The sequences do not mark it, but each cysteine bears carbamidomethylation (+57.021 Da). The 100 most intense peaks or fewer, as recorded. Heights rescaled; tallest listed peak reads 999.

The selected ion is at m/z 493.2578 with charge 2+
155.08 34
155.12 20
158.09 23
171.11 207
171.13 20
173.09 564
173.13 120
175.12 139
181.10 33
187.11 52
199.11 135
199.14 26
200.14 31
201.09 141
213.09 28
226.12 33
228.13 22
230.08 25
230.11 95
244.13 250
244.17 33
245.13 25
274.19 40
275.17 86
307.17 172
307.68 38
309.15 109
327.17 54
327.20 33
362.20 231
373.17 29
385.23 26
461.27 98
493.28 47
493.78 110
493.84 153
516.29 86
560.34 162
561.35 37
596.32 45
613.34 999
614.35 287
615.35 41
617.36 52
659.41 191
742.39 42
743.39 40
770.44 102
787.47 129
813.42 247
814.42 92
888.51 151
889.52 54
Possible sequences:
1. TAAEPGLNGR: 99%
PTMs: none
Formula: C40H68N14O15
Calculated monoisotopic mass: 984.4989 Da
Error: +2.2 ppm
Matched intensity: 59%
Bonds covered: 5 of 9
Source protein: Oxidoreductase, GMC family (SPO0971, Q5LUT2)
Location: 70-79
Protein's organism: Ruegeria pomeroyi
Stretches of unproven order: T1-A2, G6-G9
Peak annotations:
175.12 → y1
516.29 → y5
613.34 → y6
307.17 → y6^2
742.39 → y7
813.42 → y8
173.09 → b2
244.13 → b3
373.17 → b4
158.09 → y1-17
596.32 → y6-17
155.08 → b2-18
226.12 → b3-18
171.11 → int. GL
200.14 → int. LN-28
201.09 → int. AE
228.13 → int. LN
245.13 → b3 iso1
307.68 → y6^2 iso1
614.35 → y6 iso1
615.35 → y6 iso2
743.39 → y7 iso1
814.42 → y8 iso1

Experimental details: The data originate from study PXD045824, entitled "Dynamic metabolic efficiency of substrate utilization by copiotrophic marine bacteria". The study's record names Alteromonas macleodii and Ruegeria pomeroyi DSS-3. Enzyme: trypsin. MS instrument: Orbitrap Fusion.